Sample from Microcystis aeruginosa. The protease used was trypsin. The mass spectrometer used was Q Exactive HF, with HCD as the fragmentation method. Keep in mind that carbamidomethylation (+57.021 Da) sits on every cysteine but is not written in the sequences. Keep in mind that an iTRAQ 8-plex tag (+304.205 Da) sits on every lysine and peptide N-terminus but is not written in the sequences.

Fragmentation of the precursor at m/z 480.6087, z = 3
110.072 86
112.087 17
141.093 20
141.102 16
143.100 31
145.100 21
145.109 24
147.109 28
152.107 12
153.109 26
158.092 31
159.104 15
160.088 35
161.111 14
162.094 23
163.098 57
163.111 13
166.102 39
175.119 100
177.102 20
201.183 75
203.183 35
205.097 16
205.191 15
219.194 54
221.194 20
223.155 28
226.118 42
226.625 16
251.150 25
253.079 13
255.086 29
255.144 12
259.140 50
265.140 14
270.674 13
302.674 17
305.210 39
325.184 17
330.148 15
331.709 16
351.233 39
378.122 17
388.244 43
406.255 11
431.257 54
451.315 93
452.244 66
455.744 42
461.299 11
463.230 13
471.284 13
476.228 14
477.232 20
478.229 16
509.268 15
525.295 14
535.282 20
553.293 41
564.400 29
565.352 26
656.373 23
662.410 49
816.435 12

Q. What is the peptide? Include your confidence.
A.
#1 M[Oxidation]TPQPNK (confidence 98%)

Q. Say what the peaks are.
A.
451.315: y1
452.244: b1
662.410: y3
553.293: b2
305.210: tag ion
565.352: y2
535.282: b2-18
331.709: y3^2
525.295: a2

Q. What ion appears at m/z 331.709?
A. That's y3^2 at m/z 331.709, in other words the last 3 residues (PNK), charge 2+.